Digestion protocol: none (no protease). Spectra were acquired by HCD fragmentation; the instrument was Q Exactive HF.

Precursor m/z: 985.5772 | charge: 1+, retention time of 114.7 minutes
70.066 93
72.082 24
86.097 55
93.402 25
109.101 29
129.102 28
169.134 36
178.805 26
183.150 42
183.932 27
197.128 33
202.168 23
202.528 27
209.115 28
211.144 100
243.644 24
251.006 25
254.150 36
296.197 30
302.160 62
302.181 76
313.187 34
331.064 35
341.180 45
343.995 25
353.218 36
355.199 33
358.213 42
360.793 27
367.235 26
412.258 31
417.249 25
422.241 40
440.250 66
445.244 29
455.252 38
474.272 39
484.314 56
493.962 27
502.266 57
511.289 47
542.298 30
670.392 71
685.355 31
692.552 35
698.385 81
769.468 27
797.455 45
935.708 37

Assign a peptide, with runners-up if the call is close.
PLFSGPVVAV
P(correct): 0.99
Lower-ranked matches: none found

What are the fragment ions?
immonium P	70.066
immonium V	72.082
immonium L/I	86.097
a2	183.150
b2	211.144
internal GPV	254.150
internal PVV	296.197
internal SGPV	341.180
internal GPVV	353.218
b3	358.213
internal PVVA	367.235
a4	417.249
b4	445.244
a5	474.272
y5	484.314
b5	502.266
a7	670.392
b7	698.385
b8	797.455